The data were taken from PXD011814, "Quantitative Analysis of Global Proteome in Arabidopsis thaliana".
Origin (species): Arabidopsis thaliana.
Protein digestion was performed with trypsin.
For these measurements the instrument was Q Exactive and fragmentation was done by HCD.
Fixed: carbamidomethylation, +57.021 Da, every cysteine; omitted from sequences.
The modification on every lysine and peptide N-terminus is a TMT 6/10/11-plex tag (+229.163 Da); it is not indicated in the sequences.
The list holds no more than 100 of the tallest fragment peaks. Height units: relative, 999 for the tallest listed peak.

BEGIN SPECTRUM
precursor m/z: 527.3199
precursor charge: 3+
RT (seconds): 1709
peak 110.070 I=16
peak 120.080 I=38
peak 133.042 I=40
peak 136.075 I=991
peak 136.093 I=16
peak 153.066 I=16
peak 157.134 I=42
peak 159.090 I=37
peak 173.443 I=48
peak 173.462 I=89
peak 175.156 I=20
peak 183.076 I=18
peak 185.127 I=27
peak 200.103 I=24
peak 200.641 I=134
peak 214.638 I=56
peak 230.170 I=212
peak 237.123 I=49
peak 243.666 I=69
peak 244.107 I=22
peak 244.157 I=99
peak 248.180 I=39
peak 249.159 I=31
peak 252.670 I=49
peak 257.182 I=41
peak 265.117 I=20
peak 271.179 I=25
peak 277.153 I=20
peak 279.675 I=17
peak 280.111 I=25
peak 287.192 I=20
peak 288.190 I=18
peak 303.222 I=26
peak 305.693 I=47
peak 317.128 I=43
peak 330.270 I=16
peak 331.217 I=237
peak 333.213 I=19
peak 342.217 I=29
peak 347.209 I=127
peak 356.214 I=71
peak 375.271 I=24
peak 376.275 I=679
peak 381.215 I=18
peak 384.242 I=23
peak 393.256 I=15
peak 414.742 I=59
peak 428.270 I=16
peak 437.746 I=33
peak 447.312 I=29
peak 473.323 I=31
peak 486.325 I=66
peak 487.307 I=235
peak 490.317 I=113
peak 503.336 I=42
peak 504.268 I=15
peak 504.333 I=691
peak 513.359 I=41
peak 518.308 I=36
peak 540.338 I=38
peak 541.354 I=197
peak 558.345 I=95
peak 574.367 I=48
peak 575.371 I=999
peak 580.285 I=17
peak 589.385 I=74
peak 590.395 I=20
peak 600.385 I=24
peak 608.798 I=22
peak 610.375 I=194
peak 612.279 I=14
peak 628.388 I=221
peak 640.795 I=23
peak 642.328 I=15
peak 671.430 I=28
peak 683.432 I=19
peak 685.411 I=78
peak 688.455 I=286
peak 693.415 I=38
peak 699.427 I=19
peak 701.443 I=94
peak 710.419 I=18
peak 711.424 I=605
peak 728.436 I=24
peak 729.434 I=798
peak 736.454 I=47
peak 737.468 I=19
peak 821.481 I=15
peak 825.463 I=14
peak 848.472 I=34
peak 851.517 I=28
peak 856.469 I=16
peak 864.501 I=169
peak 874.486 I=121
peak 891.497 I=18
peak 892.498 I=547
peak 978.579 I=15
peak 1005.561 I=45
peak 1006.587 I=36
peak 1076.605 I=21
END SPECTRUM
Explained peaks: 376.275 -> y1 +K, 504.333 -> y2 +Q, 252.670 -> y2++, 575.371 -> y3 +A, 288.190 -> y3++, 688.455 -> y4 +L, 851.517 -> y5 +Y, 331.217 -> b1 +T, 428.270 -> b2 +P, 541.354 -> b3 +L, 628.388 -> b4 +S, 729.434 -> b5 +T, 892.498 -> b6 +Y, 486.325 -> y2-H2O, 487.307 -> y2-NH3, 244.157 -> y2-NH3++, 558.345 -> y3-NH3, 279.675 -> y3-NH3++, 671.430 -> y4-NH3, 610.375 -> b4-H2O, 711.424 -> b5-H2O, 874.486 -> b6-H2O, 303.222 -> a1, 513.359 -> a3, 701.443 -> a5, 864.501 -> a6, 157.134 -> internal-LA-CO, 185.127 -> internal-LA, 200.103 -> internal-AQ, 237.123 -> internal-TY-CO, 249.159 -> internal-YL-CO, 265.117 -> internal-TY, 277.153 -> internal-YL, 136.075 -> immonium Y, 230.170 -> tag ion
Matches:
1. TPLSTYLAQK | moderate, 80%
2. TPLSTYIAQK | very low, 20%
Mass alone cannot separate the I and L versions.